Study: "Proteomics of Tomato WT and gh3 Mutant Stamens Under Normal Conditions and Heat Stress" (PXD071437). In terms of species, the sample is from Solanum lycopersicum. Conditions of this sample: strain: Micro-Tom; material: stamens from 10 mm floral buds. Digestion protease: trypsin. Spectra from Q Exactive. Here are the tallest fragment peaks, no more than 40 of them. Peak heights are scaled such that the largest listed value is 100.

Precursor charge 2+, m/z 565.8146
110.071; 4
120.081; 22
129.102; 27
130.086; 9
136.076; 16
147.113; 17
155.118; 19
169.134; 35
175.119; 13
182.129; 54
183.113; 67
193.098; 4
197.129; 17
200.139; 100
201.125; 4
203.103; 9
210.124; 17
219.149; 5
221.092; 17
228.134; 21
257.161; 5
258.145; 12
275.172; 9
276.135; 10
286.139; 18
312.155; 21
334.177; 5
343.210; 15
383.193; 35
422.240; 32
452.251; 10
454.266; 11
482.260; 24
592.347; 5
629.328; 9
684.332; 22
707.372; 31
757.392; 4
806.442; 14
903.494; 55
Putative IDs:
- QVPVDAVFQK (99%)
PTMs: none; Formula: C52H83N13O15; Theoretical neutral mass: 1129.6132 Da; Precursor mass error: +1.3 ppm; Explained intensity: 67%; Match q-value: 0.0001; Taxon: Solanum lycopersicum; Observed mass: 1129.615 Da
Assignments:
| m/z | ion |
|---|---|
| 147.113 | y1 +K |
| 275.172 | y2 +Q |
| 422.240 | y3 +F |
| 592.347 | y5 +AV |
| 707.372 | y6 +D |
| 806.442 | y7 +V |
| 903.494 | y8 +P |
| 452.251 | y8++ |
| 228.134 | b2 +QV |
| 129.102 | y1-H2O |
| 130.086 | y1-NH3 |
| 257.161 | y2-H2O |
| 258.145 | y2-NH3 |
| 210.124 | b2-H2O |
| 200.139 | a2 |
| 169.134 | internal VP-CO |
| 197.129 | internal VP |
| 276.135 | internal FQ |
| 286.139 | internal VDA |
| 312.155 | internal PVD |
| 383.193 | internal PVDA |
| 482.260 | internal PVDAV |
| 629.328 | internal PVDAVF |
| 120.081 | imm(F) |